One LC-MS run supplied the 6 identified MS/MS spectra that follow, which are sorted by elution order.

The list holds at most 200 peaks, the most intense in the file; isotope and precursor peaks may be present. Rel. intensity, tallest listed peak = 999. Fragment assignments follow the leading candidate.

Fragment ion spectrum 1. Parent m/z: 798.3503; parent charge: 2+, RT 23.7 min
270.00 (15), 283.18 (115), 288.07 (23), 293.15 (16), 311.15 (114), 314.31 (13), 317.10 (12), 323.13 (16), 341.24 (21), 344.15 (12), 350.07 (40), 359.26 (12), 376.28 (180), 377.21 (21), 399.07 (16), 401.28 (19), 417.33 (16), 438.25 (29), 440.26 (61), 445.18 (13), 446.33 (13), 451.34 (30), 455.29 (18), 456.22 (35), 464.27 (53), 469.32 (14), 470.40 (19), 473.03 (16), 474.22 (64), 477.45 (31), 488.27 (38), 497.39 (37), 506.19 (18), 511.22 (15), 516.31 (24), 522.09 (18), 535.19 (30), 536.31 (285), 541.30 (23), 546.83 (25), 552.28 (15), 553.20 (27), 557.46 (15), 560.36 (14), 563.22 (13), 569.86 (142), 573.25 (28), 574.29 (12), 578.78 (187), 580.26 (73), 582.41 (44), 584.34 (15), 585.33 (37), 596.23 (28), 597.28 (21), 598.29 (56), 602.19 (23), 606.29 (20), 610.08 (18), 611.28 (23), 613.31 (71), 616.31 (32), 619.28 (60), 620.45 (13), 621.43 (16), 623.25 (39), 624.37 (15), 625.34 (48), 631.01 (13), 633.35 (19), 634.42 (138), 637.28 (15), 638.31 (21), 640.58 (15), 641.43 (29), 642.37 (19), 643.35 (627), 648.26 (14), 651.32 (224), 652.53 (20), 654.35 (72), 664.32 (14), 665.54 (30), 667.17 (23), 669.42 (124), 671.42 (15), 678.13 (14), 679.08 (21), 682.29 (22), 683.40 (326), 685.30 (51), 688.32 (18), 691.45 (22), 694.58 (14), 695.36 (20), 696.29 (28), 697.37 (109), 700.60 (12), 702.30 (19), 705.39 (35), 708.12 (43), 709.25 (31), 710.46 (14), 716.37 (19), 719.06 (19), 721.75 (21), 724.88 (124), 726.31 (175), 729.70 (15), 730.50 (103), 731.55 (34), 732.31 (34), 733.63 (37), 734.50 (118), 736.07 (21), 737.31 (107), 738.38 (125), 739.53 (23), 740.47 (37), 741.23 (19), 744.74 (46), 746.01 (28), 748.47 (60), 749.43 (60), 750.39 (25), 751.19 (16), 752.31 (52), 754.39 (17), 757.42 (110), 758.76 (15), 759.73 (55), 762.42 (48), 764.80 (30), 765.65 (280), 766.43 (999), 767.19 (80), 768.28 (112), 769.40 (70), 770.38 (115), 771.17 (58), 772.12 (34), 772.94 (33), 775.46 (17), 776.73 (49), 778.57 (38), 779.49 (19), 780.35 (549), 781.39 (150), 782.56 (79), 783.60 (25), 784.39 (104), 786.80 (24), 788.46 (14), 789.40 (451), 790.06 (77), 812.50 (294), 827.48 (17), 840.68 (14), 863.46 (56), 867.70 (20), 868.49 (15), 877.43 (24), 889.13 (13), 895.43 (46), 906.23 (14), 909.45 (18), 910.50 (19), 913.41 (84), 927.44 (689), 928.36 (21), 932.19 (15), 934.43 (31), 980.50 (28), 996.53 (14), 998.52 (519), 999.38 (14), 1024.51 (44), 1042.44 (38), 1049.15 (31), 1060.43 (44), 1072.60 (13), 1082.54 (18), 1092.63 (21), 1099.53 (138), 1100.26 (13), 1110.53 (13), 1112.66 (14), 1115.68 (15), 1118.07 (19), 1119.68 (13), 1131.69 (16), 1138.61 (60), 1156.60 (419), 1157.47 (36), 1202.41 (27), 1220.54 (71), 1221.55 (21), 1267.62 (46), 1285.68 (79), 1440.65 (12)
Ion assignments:
mz,ion
376.28,y1 +K[+229.1629]
536.31,y2 +C[+57.0215]
683.40,y3 +M[+15.9949]
812.50,y4 +E
927.44,y5 +D
998.52,y6 +A
1099.53,y7 +T
1156.60,y8 +G
578.78,y8^2
1285.68,y9 +E
643.35,y9^2
724.88,y10^2 +Y
311.15,b2 +FY
440.26,b3 +E
497.39,b4 +G
598.29,b5 +T
669.42,b6 +A
784.39,b7 +D
913.41,b8 +E
1060.43,b9 +M[+15.9949]
1220.54,b10 +C[+57.0215]
980.50,y6-H2O
1138.61,y8-H2O
569.86,y8-H2O^2
1267.62,y9-H2O
634.42,y9-H2O^2
580.26,b5-H2O
651.32,b6-H2O
766.43,b7-H2O
895.43,b8-H2O
1042.44,b9-H2O
1202.41,b10-H2O
283.18,a2
789.40,precursor-H2O^2
377.21,y1 isotope
928.36,y5 isotope
999.38,y6 isotope
1157.47,y8 isotope
1221.55,b10 isotope
Suggested sequence: FYEGTADEM[+15.9949]C[+57.0215]K[+229.1629] (confident, 99%)
Molecular formula: C65[13C]4H103N14[15N]O24S2
Stretches of unproven order: none

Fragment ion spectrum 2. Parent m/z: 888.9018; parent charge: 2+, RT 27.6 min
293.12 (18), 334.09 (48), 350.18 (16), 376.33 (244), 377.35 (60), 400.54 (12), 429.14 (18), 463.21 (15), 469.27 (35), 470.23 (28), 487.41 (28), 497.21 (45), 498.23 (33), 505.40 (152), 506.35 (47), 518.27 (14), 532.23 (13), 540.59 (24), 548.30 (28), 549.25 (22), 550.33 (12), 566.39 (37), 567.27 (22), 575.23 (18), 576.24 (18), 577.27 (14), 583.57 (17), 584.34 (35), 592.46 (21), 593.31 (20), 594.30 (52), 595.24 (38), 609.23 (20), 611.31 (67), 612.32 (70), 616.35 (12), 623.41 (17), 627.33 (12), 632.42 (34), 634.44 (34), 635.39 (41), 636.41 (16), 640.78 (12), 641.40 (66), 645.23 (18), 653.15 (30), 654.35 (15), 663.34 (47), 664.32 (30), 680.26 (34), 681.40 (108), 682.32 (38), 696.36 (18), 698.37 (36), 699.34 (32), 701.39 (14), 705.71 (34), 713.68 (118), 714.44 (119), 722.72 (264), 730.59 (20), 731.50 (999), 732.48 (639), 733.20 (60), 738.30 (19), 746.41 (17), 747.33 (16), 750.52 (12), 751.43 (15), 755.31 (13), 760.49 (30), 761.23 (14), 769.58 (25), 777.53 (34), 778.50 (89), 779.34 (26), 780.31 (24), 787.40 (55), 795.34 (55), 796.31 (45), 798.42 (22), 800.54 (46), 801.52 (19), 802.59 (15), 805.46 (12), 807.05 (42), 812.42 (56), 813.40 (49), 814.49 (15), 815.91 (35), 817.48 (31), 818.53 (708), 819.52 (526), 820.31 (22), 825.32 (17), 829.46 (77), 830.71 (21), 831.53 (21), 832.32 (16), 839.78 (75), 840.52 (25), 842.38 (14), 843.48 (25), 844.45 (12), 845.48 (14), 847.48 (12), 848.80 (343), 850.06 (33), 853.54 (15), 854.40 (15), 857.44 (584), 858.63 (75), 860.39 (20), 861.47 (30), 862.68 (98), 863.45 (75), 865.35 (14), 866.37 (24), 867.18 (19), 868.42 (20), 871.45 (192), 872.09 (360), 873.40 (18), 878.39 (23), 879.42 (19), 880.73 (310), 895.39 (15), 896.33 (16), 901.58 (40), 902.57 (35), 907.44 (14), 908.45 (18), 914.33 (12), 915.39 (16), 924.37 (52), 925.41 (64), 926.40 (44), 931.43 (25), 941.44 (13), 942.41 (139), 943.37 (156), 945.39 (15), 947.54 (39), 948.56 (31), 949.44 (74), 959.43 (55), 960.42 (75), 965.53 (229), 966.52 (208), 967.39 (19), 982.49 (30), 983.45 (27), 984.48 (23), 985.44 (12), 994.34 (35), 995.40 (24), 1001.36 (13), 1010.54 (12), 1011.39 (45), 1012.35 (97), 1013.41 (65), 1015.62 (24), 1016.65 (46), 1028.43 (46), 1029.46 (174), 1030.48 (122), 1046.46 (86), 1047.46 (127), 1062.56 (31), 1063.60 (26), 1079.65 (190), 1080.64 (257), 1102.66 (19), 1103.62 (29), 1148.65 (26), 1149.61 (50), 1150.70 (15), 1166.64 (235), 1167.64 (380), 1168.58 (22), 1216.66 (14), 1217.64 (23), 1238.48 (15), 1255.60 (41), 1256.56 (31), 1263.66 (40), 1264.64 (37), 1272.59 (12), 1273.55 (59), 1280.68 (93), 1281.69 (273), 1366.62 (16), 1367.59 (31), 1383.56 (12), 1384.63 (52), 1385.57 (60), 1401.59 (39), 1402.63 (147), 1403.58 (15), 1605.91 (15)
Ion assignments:
mz,ion
376.33,y1 +K[+229.1629]
505.40,y2 +E
634.44,y3 +E
731.50,y4 +P
818.53,y5 +S
965.53,y6 +M[+15.9949]
1079.65,y7 +N
1166.64,y8 +S
1280.68,y9 +N
722.72,y10^2 +Y
497.21,b4
611.31,b5 +N
698.37,b6 +S
812.42,b7 +N
959.43,b8 +M[+15.9949]
1046.46,b9 +S
1401.59,b12 +PEE
487.41,y2-H2O
714.44,y4-NH3
800.54,y5-H2O
947.54,y6-H2O
1062.56,y7-NH3
1148.65,y8-H2O
1149.61,y8-NH3
1263.66,y9-NH3
594.30,b5-NH3
680.26,b6-H2O
681.40,b6-NH3
795.34,b7-NH3
942.41,b8-NH3
1028.43,b9-H2O
1029.46,b9-NH3
1255.60,b11-NH3
1384.63,b12-NH3
469.27,a4
377.35,y1 isotope
506.35,y2 isotope
682.32,b6-NH3 isotope
1030.48,b9-NH3 isotope
1063.60,y7-NH3 isotope
1150.70,y8-NH3 isotope
1256.56,b11-NH3 isotope
1264.64,y9-NH3 isotope
Suggested sequence: FGEYNSNM[+15.9949]SPEEK[+229.1629] (confident, 99%)
Molecular formula: C73[13C]4H114N17[15N]O28S
Stretches of unproven order: F1-E3

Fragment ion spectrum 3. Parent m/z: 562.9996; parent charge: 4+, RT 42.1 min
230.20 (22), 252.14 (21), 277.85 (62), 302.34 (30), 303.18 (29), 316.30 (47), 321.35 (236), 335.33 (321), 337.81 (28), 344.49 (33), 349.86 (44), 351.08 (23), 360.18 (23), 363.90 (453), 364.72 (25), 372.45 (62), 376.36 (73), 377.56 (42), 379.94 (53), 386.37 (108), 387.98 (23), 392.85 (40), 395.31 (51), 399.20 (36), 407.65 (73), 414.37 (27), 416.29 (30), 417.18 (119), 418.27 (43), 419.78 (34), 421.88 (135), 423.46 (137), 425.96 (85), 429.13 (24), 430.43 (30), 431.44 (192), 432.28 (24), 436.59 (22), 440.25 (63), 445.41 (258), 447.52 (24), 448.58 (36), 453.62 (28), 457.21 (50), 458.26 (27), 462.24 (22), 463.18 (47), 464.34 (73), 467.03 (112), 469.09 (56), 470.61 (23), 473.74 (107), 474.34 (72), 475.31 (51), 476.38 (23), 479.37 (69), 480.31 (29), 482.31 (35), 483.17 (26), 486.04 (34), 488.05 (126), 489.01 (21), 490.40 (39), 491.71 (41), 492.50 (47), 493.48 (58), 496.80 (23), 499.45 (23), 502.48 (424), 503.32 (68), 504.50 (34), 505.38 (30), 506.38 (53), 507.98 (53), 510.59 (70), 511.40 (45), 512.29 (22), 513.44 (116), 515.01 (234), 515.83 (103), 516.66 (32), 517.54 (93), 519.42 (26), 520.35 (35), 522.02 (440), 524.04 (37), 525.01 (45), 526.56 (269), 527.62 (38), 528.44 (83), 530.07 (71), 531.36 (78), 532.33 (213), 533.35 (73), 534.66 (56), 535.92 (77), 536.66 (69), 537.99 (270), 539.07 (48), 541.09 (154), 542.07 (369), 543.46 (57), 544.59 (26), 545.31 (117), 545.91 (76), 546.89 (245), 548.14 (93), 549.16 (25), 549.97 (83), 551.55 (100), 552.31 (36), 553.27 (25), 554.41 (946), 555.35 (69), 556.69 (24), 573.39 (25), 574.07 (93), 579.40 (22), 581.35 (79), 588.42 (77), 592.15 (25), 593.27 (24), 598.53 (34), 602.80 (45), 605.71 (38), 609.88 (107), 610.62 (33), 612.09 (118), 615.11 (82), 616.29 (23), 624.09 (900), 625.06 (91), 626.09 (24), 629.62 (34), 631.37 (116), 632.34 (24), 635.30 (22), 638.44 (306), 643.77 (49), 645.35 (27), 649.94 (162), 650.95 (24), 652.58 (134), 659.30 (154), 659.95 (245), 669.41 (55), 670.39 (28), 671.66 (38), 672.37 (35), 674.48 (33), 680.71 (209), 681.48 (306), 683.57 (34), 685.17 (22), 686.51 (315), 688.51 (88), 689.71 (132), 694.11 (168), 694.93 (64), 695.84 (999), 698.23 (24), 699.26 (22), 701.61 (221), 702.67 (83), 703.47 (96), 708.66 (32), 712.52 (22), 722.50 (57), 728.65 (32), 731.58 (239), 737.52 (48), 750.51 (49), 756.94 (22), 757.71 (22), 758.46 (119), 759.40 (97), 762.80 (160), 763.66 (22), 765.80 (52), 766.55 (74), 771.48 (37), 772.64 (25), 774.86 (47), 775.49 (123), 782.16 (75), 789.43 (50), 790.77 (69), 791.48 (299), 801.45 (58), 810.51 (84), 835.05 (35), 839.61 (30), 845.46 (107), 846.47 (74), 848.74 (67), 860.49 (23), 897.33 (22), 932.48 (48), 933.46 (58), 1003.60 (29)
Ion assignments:
mz,ion
417.18,y4
554.41,y5 +H
701.61,y6 +F
758.46,y7 +G
845.46,y8 +S
423.46,y8^2
932.48,y9 +S
467.03,y9^2
652.58,y14^2
762.80,y16^2 +YG
532.33,b4
669.41,b5 +H
335.33,b5^2
363.90,b6^2 +G
445.41,b7^2 +Y
537.99,b10^2 +GGA
694.11,b14-H2O^2
502.48,b9^2 or y10^2
615.11,b12-H2O^2 or y13-H2O^2
624.09,y13^2 or b12^2
533.35,b4 isotope
555.35,y5 isotope
670.39,b5 isotope
702.67,y6 isotope
846.47,y8 isotope
Suggested sequence: [+229.1629]-GMGGHGYGGAGDASSGFHGGHF (confident, 99%)
Molecular formula: C94[13C]4H134N29[15N]O30S
Stretches of unproven order: G1-G4, G9-A10, G11-A13, G19-F22

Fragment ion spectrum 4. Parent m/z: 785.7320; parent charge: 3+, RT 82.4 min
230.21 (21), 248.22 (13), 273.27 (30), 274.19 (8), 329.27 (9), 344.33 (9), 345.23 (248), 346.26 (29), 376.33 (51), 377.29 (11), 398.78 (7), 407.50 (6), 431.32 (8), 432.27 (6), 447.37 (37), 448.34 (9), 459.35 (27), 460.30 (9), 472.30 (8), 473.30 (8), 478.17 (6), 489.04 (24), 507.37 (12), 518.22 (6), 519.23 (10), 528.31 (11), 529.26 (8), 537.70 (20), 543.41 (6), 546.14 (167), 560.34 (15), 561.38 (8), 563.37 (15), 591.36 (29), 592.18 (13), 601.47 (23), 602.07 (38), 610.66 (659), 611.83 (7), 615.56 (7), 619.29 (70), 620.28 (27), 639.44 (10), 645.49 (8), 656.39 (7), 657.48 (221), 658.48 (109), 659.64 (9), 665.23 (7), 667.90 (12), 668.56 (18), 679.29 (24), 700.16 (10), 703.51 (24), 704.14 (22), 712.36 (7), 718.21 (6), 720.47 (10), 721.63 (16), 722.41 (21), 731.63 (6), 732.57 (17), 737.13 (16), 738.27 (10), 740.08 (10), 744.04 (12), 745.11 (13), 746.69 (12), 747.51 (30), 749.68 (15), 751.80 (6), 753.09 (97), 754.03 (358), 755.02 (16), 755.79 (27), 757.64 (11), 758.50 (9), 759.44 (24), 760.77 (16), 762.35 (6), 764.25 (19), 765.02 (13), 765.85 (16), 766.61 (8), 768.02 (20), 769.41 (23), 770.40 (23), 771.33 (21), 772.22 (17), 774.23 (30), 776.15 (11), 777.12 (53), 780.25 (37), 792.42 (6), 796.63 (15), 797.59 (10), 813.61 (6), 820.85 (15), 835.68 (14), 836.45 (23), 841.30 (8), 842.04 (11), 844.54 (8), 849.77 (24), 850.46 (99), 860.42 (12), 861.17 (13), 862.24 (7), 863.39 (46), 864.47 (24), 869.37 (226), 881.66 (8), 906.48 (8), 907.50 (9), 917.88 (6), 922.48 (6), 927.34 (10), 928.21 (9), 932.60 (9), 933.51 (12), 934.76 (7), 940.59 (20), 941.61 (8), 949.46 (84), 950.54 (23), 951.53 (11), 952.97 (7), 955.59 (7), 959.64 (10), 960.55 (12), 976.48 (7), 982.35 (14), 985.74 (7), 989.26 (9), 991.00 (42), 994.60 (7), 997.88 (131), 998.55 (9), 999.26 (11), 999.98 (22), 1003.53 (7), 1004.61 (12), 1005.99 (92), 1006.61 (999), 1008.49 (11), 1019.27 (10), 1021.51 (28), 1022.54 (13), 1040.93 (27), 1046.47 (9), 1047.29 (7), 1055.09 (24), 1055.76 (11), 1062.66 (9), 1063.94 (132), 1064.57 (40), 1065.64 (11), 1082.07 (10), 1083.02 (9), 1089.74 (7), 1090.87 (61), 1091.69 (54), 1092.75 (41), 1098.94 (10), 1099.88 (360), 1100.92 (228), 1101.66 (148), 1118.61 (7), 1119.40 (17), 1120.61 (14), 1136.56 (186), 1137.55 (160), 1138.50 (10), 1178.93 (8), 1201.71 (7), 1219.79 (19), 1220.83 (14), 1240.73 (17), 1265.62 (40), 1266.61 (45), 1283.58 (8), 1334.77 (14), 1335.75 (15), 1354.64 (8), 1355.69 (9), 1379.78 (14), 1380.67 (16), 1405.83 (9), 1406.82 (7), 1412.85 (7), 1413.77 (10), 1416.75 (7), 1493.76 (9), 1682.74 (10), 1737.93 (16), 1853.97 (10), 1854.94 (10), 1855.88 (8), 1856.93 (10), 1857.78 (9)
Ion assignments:
mz,ion
376.33,y1 +K[+229.1629]
447.37,y2 +A
657.48,y4 +PL
489.04,y6^2 +YR
546.14,y7^2 +N
610.66,y8^2 +E
703.51,y10^2 +AD
869.37,y13^2 +PFS
949.46,y14^2 +C[+57.0215]
1005.99,y15^2 +N
345.23,b1 +[+229.1629]-N[+0.9840]
459.35,b2 +N
619.29,b3 +C[+57.0215]
863.39,b5 +PF
1021.51,b7 +SA
1136.56,b8 +D
1265.62,b9 +E
849.77,b12^2 +NYR
591.36,a3
377.29,y1 isotope
448.34,y2 isotope
460.30,b2 isotope
620.28,b3 isotope
658.48,y4 isotope
864.47,b5 isotope
1022.54,b7 isotope
1137.55,b8 isotope
Suggested sequence: [+229.1629]-N[+0.9840]NC[+57.0215]PFSADENYRPLAK[+229.1629] (probable, 95%)
Molecular formula: C97[13C]8H161N25[15N]2O32S
Stretches of unproven order: P4-F5, Y11-R12, P13-L14

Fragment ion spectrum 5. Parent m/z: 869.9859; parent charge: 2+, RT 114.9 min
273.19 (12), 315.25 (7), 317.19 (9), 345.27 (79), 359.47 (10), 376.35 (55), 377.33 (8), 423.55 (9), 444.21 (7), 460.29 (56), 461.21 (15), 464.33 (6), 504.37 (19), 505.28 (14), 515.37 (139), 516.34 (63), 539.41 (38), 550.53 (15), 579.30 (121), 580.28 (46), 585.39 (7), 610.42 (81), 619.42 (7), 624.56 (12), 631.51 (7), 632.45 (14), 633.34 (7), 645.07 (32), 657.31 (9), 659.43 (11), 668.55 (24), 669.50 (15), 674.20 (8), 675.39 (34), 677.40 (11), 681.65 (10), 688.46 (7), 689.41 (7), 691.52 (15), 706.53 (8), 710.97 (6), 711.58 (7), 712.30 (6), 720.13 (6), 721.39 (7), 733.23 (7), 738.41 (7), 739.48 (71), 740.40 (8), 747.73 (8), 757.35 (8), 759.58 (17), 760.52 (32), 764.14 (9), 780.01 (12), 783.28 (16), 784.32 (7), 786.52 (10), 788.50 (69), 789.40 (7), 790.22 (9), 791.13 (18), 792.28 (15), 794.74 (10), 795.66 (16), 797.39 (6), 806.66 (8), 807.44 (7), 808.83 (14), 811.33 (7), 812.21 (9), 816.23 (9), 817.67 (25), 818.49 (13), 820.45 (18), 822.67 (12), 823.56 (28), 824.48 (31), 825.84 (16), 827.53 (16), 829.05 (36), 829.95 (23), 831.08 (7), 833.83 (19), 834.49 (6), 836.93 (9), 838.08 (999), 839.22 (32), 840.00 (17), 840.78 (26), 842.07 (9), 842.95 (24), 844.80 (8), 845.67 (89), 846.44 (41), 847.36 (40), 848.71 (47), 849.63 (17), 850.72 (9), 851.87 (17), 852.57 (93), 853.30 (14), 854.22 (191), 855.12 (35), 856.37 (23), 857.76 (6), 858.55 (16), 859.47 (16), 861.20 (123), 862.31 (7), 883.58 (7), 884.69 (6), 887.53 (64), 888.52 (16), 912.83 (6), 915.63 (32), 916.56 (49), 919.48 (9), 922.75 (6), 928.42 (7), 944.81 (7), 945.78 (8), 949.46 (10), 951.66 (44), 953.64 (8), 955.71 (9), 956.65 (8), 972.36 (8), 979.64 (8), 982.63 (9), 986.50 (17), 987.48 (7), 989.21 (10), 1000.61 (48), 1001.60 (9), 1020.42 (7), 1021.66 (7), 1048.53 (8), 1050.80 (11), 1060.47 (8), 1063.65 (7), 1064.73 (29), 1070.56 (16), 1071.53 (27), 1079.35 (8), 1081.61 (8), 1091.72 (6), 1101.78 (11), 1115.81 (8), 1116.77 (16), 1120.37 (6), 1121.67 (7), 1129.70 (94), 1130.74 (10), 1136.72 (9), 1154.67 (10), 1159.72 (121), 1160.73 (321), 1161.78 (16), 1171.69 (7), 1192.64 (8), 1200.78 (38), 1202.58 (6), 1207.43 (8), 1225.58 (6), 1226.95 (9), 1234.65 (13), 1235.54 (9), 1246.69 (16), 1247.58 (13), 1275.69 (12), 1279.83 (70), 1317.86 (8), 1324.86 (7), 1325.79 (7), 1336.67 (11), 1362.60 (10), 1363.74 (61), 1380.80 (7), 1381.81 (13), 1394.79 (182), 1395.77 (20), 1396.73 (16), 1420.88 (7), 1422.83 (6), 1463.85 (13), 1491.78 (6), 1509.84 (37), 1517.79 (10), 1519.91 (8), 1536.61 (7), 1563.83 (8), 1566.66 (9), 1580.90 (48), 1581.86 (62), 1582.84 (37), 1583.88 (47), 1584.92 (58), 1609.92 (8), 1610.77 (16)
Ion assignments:
mz,ion
376.35,y1 +K[+229.1629]
539.41,y2 +Y
610.42,y3 +A
739.48,y4 +E
852.57,y5 +I
951.66,y6 +V
1064.73,y7 +L
1279.83,y9 +SQ
1394.79,y10 +D
345.27,b1 +[+229.1629]-N[+0.9840]
460.29,b2 +D
675.39,b4 +SQ
788.50,b5 +L
887.53,b6 +V
1000.61,b7 +I
1129.70,b8 +E
1200.78,b9 +A
1363.74,b10 +Y
760.52,a5
861.20,precursor-H2O^2
377.33,y1 isotope
461.21,b2 isotope
740.40,y4 isotope
789.40,b5 isotope
888.52,b6 isotope
1001.60,b7 isotope
1130.74,b8 isotope
1395.77,y10 isotope
Suggested sequence: [+229.1629]-N[+0.9840]DSQLVIEAYK[+229.1629] (confident, 99%)
Molecular formula: C72[13C]8H129N15[15N]2O25
Stretches of unproven order: S3-Q4

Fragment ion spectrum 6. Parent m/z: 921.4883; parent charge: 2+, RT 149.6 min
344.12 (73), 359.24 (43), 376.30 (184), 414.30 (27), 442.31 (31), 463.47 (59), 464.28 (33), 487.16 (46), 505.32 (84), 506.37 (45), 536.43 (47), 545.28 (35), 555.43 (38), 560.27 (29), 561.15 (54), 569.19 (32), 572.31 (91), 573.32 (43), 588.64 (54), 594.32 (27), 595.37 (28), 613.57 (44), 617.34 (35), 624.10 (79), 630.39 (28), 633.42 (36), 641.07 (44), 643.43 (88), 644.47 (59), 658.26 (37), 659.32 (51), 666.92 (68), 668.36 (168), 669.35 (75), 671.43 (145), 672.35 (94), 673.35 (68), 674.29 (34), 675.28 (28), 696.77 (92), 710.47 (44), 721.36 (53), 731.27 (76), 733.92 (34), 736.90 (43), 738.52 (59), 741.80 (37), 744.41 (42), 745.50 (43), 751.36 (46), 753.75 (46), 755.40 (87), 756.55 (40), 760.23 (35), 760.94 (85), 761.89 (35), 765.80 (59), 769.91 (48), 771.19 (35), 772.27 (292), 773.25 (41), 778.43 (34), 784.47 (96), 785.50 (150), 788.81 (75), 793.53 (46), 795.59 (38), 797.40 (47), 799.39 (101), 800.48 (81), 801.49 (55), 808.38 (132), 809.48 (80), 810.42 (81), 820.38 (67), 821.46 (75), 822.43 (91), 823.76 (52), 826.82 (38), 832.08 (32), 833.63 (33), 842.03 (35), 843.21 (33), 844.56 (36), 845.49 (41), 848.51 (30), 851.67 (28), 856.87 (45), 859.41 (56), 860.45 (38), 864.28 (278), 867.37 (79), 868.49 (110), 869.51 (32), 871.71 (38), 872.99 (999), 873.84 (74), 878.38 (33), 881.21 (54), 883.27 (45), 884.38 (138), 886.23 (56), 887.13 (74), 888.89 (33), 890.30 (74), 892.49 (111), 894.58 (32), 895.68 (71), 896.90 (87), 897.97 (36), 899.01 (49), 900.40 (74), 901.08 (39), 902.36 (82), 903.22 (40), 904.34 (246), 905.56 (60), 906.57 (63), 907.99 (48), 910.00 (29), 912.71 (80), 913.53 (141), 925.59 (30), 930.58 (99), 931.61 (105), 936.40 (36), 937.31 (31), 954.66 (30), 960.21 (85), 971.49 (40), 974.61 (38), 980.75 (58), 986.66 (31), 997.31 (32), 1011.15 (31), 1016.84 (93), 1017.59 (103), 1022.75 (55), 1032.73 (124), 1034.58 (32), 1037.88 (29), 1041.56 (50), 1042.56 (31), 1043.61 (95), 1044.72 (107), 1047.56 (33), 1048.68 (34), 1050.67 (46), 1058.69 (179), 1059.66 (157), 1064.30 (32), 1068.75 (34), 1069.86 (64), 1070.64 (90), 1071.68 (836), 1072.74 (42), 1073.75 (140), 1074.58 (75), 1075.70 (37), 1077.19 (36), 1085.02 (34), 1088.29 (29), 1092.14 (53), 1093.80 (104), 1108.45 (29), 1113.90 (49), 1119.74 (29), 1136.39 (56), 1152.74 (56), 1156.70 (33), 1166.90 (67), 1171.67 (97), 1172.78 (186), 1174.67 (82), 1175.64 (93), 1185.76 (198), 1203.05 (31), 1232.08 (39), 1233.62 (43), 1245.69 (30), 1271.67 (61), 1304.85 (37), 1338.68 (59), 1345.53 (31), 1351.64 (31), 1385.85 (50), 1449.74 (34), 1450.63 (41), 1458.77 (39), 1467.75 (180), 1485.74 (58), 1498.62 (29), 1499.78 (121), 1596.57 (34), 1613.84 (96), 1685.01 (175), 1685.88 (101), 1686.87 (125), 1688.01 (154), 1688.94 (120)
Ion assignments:
mz,ion
376.30,y1 +K[+229.1629]
505.32,y2 +E
668.36,y3 +Y
799.39,y4 +M
930.58,y5 +M
1058.69,y6 +Q
1171.67,y7 +L
572.31,b4
671.43,b5 +V
784.47,b6 +L
1043.61,b8 +QM
1174.67,b9 +M
894.58,b7-H2O
1156.70,b9-H2O
1449.74,b11-NH3
643.43,a5
573.32,b4 isotope
669.35,y3 isotope
Suggested sequence: [+229.1629]-NGGNVLQMMYEK[+229.1629] (probable, 90%)
Molecular formula: C74[13C]8H134N18[15N]2O23S2
Stretches of unproven order: N1-N4

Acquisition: organism=Homo sapiens. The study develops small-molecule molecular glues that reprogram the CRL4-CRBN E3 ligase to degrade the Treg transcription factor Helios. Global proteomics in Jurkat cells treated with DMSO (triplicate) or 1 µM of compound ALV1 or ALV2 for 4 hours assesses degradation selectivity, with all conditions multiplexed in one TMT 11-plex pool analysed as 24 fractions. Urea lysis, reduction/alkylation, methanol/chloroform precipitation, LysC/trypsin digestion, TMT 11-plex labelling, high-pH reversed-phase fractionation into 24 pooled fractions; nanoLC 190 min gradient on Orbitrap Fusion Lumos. Sample conditions: run type: fraction series; strain: Jurkat; material: cells; health: T-cell acute lymphoblastic leukemia cell line; time: 4 hours; tmt channels: vehicle (DMSO) x3, ALV1 1 µM, ALV2 1 µM; fraction: 14. Digest: trypsin. Instrument and fragmentation method: Orbitrap Fusion Lumos, CID. Fragment m/z values are accurate only to about 0.5.